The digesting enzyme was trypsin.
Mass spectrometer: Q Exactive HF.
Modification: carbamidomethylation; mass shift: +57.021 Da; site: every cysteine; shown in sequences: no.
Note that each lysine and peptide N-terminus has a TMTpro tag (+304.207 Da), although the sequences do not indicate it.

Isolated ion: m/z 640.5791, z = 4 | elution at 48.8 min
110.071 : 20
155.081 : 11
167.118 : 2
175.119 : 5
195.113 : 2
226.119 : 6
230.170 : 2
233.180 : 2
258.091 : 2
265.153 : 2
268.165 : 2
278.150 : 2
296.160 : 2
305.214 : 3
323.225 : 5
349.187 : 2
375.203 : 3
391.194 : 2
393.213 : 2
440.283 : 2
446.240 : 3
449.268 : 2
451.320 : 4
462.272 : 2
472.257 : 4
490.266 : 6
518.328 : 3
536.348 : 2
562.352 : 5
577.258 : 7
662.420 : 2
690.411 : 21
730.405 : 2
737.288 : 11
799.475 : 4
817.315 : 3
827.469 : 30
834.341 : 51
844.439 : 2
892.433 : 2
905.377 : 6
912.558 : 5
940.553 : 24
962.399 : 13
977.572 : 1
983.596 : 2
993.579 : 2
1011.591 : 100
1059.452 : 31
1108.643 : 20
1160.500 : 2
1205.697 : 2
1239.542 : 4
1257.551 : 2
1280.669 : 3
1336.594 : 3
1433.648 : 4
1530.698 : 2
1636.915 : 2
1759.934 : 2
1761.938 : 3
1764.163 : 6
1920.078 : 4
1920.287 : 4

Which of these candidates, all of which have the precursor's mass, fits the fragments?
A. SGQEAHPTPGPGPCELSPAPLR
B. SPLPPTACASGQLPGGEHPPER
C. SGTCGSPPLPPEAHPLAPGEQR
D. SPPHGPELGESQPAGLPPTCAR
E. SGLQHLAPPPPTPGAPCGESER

E, which is SGLQHLAPPPPTPGAPCGESER. Matches among the b and y ions: 2 for A, 1 for B, 2 for C, 1 for D and 18 for E.

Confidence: 99%
Peak labels: 175.119 y1, 391.194 y3, 577.258 y5, 737.288 y6, 834.341 y7, 905.377 y8, 962.399 y9, 1059.452 y10, 1160.500 y11, 1257.551 y12, 449.268 b2, 562.352 b3, 690.411 b4, 827.469 b5, 940.553 b6, 1011.591 b7, 1108.643 b8, 1205.697 b9, 817.315 y7-NH3, 1239.542 y12-H2O, 1336.594 y13-H2O, 1433.648 y14-H2O, 1530.698 y15-H2O, 462.272 b6-NH3(2+), 993.579 b7-H2O, 1636.915 b14-H2O, 662.420 a4, 799.475 a5, 912.558 a6, 983.596 a7, 155.081 internal PG, 167.118 internal PP-CO, 195.113 internal PP, 226.119 internal PGA, 258.091 internal PC, 278.150 internal PPT-H2O, 296.160 internal PPT, 393.213 internal PPPT, 490.266 internal PPPPT, 110.071 Imm-H, 305.214 intact tag